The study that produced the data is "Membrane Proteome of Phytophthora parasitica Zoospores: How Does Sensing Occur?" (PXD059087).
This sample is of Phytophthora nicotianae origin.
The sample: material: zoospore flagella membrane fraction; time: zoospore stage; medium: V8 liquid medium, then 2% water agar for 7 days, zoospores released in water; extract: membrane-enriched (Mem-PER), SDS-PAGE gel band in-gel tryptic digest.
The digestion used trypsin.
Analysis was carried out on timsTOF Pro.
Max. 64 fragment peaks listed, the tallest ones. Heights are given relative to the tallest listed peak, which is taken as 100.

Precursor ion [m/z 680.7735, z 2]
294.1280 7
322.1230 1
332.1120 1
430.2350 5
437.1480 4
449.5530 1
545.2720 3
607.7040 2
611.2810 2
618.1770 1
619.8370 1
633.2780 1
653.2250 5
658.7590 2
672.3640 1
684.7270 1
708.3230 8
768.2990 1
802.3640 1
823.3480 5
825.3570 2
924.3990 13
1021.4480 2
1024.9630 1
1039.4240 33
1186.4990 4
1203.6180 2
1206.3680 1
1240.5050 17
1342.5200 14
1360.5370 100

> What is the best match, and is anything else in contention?
C[Propionamide]FDTDYDGPEK, good, 90%

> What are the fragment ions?
430.2350 = y_4 | 708.3230 = y_6 +YD | 823.3480 = y_7 +D | 924.3990 = y_8 +T | 1039.4240 = y_9 +D | 1186.4990 = y_10 +F | 322.1230 = b_2 +C[Propionamide]F | 437.1480 = b_3 +D | 653.2250 = b_5 +TD | 294.1280 = a_2 | 1360.5370 = precursor | 332.1120 = int. DTD

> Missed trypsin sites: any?
Zero missed sites.

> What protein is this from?
FZ domain-containing protein (L914_18999, W2MBU8), residues 137 to 147; number of other genes with the same peptide: 2.